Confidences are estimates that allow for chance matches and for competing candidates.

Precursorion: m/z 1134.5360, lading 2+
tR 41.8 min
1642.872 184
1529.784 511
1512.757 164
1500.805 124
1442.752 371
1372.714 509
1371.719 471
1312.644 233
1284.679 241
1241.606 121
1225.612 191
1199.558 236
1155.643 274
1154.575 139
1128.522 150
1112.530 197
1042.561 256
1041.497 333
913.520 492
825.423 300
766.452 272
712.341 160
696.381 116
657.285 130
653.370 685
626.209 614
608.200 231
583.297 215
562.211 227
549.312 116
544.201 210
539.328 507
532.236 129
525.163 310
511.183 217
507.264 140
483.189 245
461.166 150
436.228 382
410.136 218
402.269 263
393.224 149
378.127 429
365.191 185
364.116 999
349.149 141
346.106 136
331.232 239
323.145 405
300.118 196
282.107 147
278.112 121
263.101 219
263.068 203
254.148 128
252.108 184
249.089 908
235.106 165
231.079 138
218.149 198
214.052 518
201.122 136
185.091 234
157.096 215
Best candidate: TM(+15.99)DFDLSASELEFINHAIAK, secure
Formula: C100H154N24O34S; Mass error: -9.1 ppm; Bonds covered: 17 of 19; Protein: Aldo/keto reductase (Fjoh_4616, A5FAZ9); Location: 307-326; Species: Flavobacterium johnsoniae; Residues whose order the peaks leave open: T1-M2, A19-K20
Fragment ions:
* 218.15 = y2
* 331.23 = y3
* 402.27 = y4
* 539.33 = y5
* 653.37 = y6
* 766.45 = y7
* 913.52 = y8
* 1042.56 = y9
* 1155.64 = y10
* 1284.68 = y11
* 1371.72 = y12
* 1442.75 = y13
* 1529.78 = y14
* 1642.87 = y15
* 249.09 = b2
* 364.12 = b3
* 511.18 = b4
* 626.21 = b5
* 201.12 = y2-NH3
* 1512.76 = y14-NH3
* 185.09 = b2-CH4SO
* 231.08 = b2-H2O
* 300.12 = b3-CH4SO
* 346.11 = b3-H2O
* 562.21 = b5-CH4SO
* 608.20 = b5-H2O
* 483.19 = a4
* 235.11 = DF-CO internal
* 252.11 = NH internal
* 263.07 = M(+15.99)D internal
* 263.10 = DF internal
* 323.15 = NHA internal
* 365.19 = INH internal
* 378.13 = DFD internal
* 393.22 = HAIA internal
* 410.14 = M(+15.99)DF internal
* 436.23 = INHA internal
* 525.16 = M(+15.99)DFD internal
* 1372.71 = y12 isotope

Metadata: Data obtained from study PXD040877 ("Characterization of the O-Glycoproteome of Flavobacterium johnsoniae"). organism=Flavobacterium johnsoniae UW101. Recorded for this sample: strain: UW101; material: soluble fraction; extract: SDS-PAGE gel bands, trypsin digest. Digestion protease: trypsin. Analysis was carried out on Orbitrap Fusion Lumos.